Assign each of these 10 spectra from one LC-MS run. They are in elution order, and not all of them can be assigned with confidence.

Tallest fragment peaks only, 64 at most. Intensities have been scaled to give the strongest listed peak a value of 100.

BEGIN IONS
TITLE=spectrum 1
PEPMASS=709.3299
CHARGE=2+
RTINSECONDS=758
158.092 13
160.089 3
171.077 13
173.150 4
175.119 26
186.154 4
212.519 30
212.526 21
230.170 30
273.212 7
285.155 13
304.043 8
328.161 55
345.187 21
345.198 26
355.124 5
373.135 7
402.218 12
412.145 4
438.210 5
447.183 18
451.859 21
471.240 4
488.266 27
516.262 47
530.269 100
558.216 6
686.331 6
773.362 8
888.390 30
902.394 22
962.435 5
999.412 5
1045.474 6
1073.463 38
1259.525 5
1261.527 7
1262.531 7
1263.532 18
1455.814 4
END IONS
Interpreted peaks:
mz,ion
175.12,y1 +R
345.19,y3 +P[Oxidation]G
530.27,y5 +GQ
902.39,y9
345.20,b1 +[TMT6plex]-D
402.22,b2 +G
516.26,b3 +N
686.33,b5 +P[Oxidation]G
773.36,b6 +S
888.39,b7 +D
1073.46,b9 +GQ
158.09,y1-NH3
328.16,y3-NH3
999.41,y10-NH3
488.27,a3
1045.47,a9
171.08,int. P[Oxidation]G
373.14,int. P[Oxidation]GSD
558.22,int. P[Oxidation]GSDGQ
230.17,whole tag
Likeliest peptide: [TMT6plex]-DGNP[Oxidation]GSDGQP[Oxidation]GR
Confidence: leaning
Other possibilities: none found

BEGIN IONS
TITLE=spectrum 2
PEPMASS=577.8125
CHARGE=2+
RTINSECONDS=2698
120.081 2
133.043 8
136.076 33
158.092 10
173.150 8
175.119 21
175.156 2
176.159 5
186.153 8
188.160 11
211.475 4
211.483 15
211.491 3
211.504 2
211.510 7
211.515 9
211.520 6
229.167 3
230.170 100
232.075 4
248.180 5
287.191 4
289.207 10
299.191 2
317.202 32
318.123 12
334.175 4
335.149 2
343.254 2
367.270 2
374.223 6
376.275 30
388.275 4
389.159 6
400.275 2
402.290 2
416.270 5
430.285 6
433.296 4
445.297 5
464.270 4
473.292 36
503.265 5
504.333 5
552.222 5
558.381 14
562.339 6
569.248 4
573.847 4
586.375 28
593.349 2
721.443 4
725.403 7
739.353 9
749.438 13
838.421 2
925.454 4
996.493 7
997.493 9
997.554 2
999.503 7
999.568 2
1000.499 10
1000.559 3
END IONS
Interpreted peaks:
mz,ion
175.12,y1 +R
335.15,y2 +C[Carbamidomethyl]
569.25,y4 +YA
739.35,y6 +GI
838.42,y7 +V
317.20,b1 +[TMT6plex]-S
416.27,b2 +V
473.29,b3 +G
586.38,b4 +I
749.44,b5 +Y
158.09,y1-NH3
318.12,y2-NH3
389.16,y3-NH3
552.22,y4-NH3
289.21,a1
388.28,a2
445.30,a3
558.38,a4
721.44,a5
334.18,int. GIY
133.04,imm(C(cam))
136.08,imm(Y)
230.17,whole tag
Likeliest peptide: [TMT6plex]-SVGIYAC[Carbamidomethyl]R
Confidence: confident
Other possibilities: none found
Modifications: a TMT 6/10/11-plex tag on the N-terminus and carbamidomethylation on C7
Matched intensity: 61%
Source protein: Sorbitol dehydrogenase (Sord, Q64442)
Residues whose order the peaks leave open: none

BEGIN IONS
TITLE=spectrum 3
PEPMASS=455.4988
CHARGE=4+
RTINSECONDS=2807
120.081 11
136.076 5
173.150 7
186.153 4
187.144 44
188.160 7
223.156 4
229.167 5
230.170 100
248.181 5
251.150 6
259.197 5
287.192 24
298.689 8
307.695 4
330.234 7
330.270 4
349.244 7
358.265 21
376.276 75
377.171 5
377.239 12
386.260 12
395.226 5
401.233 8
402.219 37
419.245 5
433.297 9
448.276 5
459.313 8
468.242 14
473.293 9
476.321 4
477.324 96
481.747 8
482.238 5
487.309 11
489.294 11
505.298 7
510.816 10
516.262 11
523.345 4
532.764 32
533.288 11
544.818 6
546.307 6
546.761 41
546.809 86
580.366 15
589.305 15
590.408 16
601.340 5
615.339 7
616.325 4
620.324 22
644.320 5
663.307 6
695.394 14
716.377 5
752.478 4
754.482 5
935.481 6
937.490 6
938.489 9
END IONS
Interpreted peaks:
mz,ion
376.28,y1 +K[TMT6plex]
477.32,y2 +T
307.70,y3++ +H
544.82,y7++
287.19,b1 +[TMT6plex]-G
402.22,b2 +D
516.26,b3 +N
644.32,b4 +Q
358.27,y1-H2O
459.31,y2-H2O
298.69,y3-H2O++
259.20,a1
616.33,a4
230.17,whole tag
Likeliest peptide: [TMT6plex]-GDNQSPIELHTK[TMT6plex], carrying a sodium ion in place of a proton (+21.982 Da) at an undetermined site
Confidence: fairly confident
Other possibilities: none found
Source protein: Carbonic anhydrase 3 (Ca3, P16015)

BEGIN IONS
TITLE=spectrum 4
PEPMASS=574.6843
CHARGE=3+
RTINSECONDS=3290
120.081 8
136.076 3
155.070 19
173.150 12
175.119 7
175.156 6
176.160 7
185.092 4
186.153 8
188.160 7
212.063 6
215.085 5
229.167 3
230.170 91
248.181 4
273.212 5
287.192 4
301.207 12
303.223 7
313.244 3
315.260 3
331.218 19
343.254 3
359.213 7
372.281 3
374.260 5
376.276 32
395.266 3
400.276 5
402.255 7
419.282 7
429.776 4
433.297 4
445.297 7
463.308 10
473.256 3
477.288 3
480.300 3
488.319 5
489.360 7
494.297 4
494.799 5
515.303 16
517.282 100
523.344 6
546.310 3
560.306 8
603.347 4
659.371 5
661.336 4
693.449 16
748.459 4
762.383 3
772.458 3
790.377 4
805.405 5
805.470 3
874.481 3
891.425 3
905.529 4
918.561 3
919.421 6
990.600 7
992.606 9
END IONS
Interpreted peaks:
mz,ion
376.28,y1 +K[TMT6plex]
523.34,y2 +F
693.45,y4 +GI
905.53,y6 +PN[Deamidated]
359.21,b1 +[TMT6plex]-E
515.30,b5++
331.22,a1
120.08,imm(F)
230.17,whole tag
Likeliest peptide: [TMT6plex]-ETK[TMT6plex]PN[Deamidated]GIFK[TMT6plex]
Confidence: confident
Other possibilities: none found
Modifications: a TMT 6/10/11-plex tag on the N-terminus, a TMT 6/10/11-plex tag on K3, deamidation on N5 and a TMT 6/10/11-plex tag on K9
Matched intensity: 34%
Source protein: Epidermal growth factor receptor (Egfr, Q01279)
Residues whose order the peaks leave open: T2-K3, P4-N5, G6-I7

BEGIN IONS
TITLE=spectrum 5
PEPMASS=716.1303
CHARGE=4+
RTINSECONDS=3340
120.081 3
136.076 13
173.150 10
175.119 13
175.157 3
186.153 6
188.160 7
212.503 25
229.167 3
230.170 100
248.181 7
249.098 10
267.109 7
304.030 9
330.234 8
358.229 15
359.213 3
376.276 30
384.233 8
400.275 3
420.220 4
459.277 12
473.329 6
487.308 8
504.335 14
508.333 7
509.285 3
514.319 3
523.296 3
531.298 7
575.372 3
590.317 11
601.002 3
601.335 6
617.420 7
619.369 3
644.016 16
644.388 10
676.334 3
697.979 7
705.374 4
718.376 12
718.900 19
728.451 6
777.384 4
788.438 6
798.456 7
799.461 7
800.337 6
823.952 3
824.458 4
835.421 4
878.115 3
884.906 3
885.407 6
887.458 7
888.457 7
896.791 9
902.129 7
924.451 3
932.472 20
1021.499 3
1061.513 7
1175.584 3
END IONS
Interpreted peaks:
mz,ion
376.28,y1 +K[TMT6plex]
504.34,y2 +Q
617.42,y3 +L
718.90,y10++
601.00,y13+++ +HAR
644.02,y14+++ +E
358.23,b1 +[TMT6plex]-Q
459.28,b2 +T
590.32,b3 +M
718.38,b4 +Q
932.47,b6 +VD
1061.51,b7 +E
487.31,y2-NH3
728.45,y4-NH3
788.44,y11-NH3++
823.95,y12-NH3++
330.23,a1
230.17,whole tag
601.34,y13+++ isotope
824.46,y12-NH3++ isotope
Likeliest peptide: [TMT6plex]-QTMQVDEHARPQTTLEQLQK[TMT6plex] with a sodium ion in place of a proton (+21.982 Da); the site is not settled
Confidence: fairly confident
Other possibilities: none found
Source protein: 3-ketoacyl-CoA thiolase, mitochondrial (Acaa2, Q8BWT1)

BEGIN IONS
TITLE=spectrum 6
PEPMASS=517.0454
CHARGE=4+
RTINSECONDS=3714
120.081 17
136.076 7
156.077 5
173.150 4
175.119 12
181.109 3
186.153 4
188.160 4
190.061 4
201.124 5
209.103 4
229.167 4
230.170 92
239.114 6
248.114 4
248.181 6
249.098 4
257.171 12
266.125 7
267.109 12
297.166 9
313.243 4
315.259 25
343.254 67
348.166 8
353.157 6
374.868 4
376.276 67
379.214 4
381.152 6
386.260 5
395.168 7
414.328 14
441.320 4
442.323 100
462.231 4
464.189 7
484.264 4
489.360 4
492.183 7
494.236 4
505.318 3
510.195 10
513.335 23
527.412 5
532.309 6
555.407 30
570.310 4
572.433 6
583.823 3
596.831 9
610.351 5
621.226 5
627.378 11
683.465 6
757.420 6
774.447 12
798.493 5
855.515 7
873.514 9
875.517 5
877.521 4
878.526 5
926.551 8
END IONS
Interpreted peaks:
mz,ion
376.28,y1 +K[TMT6plex]
513.34,y2 +H
257.17,y2++
627.38,y3 +N
774.45,y4 +F
873.51,y5 +V
570.31,y7++ +HE
343.25,b1 +[TMT6plex]-L
442.32,b2 +V
555.41,b3 +L
683.47,b4 +Q
798.49,b5 +N[Deamidated]
855.52,b6 +G
926.55,b7 +A
532.31,b8++ +H
596.83,b9++ +E
610.35,y3-NH3
757.42,y4-NH3
379.21,y4-NH3++
315.26,a1
414.33,a2
527.41,a3
181.11,int. AH-CO
209.10,int. AH
239.11,int. HE-CO
249.10,int. HE-H2O
266.13,int. GAH
267.11,int. HE
381.15,int. N[Deamidated]GAH
395.17,int. GAHE
120.08,imm(F)
230.17,whole tag
Likeliest peptide: [TMT6plex]-LVLQN[Deamidated]GAHEVFNHK[TMT6plex]
Confidence: confident
Other possibilities: none found
Modifications: a TMT 6/10/11-plex tag on the N-terminus, deamidation on N5 and a TMT 6/10/11-plex tag on K14
Matched intensity: 78%
Source protein: Quinone oxidoreductase (Cryz, P47199)
Residues whose order the peaks leave open: none

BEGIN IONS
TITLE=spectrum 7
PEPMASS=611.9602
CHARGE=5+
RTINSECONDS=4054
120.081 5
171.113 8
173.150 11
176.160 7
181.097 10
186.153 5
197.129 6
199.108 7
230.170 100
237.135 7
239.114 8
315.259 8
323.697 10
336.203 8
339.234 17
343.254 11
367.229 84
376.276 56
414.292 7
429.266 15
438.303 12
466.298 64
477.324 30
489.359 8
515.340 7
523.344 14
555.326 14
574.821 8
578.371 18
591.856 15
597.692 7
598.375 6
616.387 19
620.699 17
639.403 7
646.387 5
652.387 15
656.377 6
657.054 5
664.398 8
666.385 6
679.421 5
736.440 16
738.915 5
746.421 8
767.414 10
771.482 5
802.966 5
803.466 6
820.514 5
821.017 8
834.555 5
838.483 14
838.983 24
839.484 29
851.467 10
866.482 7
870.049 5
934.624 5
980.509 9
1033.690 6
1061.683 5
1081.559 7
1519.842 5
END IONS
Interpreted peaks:
mz,ion
376.28,y1 +K[TMT6plex]
477.32,y2 +T
578.37,y3 +T
679.42,y4 +T
736.44,y5 +G
851.47,y6 +D
980.51,y7 +E
1081.56,y8 +T
367.23,b1 +[TMT6plex]-H
466.30,b2 +V
664.40,b4 +PT
820.51,b13++
870.05,b14++ +V
646.39,b4-H2O
323.70,b4-H2O++
339.23,a1
438.30,a2
171.11,int. GL
181.10,int. PT-H2O
197.13,int. VP
199.11,int. PT
237.14,int. VH
239.11,int. HT
336.20,int. VVH
230.17,whole tag
821.02,b13++ isotope
Likeliest peptide: [TMT6plex]-HVPTLQVLRPGLVVVHTEDGTTTK[TMT6plex]
Confidence: confident
Other possibilities: none found
Modifications: a TMT 6/10/11-plex tag on the N-terminus and a TMT 6/10/11-plex tag on K24
Matched intensity: 59%
Source protein: ATP synthase F(1) complex subunit delta, mitochondrial (Atp5f1d, Q9D3D9)
Residues whose order the peaks leave open: P3-T4, L5-V13, V15-H16

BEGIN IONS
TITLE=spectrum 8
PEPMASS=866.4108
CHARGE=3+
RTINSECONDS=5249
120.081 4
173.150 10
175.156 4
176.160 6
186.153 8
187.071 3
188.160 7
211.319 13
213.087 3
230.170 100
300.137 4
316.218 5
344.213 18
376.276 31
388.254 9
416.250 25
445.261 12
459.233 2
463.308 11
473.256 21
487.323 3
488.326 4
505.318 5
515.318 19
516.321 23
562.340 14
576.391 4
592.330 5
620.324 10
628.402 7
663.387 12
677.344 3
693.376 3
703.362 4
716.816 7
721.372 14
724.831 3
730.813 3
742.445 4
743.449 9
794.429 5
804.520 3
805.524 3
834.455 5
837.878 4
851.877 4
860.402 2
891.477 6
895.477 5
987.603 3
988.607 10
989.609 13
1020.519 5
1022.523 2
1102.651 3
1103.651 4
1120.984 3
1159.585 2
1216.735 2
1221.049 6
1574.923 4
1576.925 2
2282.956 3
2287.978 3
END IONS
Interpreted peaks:
mz,ion
376.28,y1 +K[TMT6plex]
505.32,y2 +E
562.34,y3 +G
663.39,y4 +T
794.43,y5 +M
895.48,y6 +T
724.83,y10++
344.21,b1 +[TMT6plex]-N
473.26,b2 +E
620.32,b3 +F
721.37,b4 +T
834.46,b5 +L
891.48,b6 +G
1020.52,b7 +E
703.36,b4-H2O
316.22,a1
445.26,a2
592.33,a3
693.38,a4
860.40,precursor-H2O+++
120.08,imm(F)
230.17,whole tag
Likeliest peptide: [TMT6plex]-NEFTLGEEC[Carbamidomethyl]ELETMTGEK[TMT6plex] and a sodium ion in place of a proton (+21.982 Da), position not fixed by the fragments
Confidence: fairly confident
Other possibilities: none found
Source protein: Fatty acid-binding protein, liver (Fabp1, P12710)

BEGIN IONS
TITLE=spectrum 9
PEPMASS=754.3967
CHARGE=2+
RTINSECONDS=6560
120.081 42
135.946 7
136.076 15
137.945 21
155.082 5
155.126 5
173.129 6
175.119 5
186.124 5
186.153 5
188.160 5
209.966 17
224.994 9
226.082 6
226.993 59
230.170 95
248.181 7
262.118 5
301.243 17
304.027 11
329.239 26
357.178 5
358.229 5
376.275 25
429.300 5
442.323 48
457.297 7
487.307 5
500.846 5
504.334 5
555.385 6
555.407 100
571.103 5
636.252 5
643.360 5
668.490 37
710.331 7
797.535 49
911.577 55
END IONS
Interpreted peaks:
mz,ion
226.99,y2 +UG
329.24,b1 +[TMT6plex]-V
442.32,b2 +L
555.41,b3 +L
668.49,b4 +I
797.54,b5 +E
911.58,b6 +N
301.24,a1
357.18,int. IEN
230.17,whole tag
Likeliest peptide: [TMT6plex]-VLLIENVASLUG
Confidence: confident
Other possibilities: none found
Modifications: a TMT 6/10/11-plex tag on the N-terminus
Matched intensity: 65%
Source protein: Glutathione peroxidase 1 (Gpx1, P11352)
Residues whose order the peaks leave open: V7-L10, U11-G12

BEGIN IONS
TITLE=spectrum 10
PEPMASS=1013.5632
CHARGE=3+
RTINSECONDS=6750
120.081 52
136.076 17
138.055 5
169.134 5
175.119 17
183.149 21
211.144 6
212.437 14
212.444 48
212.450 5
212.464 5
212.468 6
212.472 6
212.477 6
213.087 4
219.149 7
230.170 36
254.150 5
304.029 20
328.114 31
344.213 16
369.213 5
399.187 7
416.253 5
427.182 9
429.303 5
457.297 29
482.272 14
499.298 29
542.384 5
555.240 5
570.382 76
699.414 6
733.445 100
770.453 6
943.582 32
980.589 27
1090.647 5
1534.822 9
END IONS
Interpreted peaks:
mz,ion
175.12,y1 +R
499.30,y5
699.41,y7 +SL
770.45,y8 +A
980.59,y10 +PI
1534.82,y15
344.21,b1 +[TMT6plex]-N
457.30,b2 +L
570.38,b3 +I
733.45,b4 +Y
943.58,b6 +PI
1090.65,b7 +F
482.27,y5-NH3
429.30,a2
542.38,a3
183.15,int. PI-CO
211.14,int. PI
213.09,int. PD
254.15,int. PGV
328.11,int. PDD
369.21,int. PIAS
427.18,int. DVPD
555.24,int. PDDVQ
120.08,imm(F)
136.08,imm(Y)
230.17,whole tag
Likeliest peptide: [TMT6plex]-NLIYPIFVTDVPDDVQPIASLPGVAR
Confidence: fairly confident
Other possibilities: none found
Modifications: a TMT 6/10/11-plex tag on the N-terminus
Matched intensity: 80%
Source protein: Delta-aminolevulinic acid dehydratase (Alad, P10518)
Residues whose order the peaks leave open: P5-I6, V8-V11, P12-Q16, P17-I18, S20-L21, P22-A25

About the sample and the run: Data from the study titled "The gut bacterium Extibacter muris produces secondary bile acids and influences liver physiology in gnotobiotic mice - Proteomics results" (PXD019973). Species: Mus musculus. Recorded for this sample: material: liver. Cleaved with trypsin. MS used: Q Exactive HF.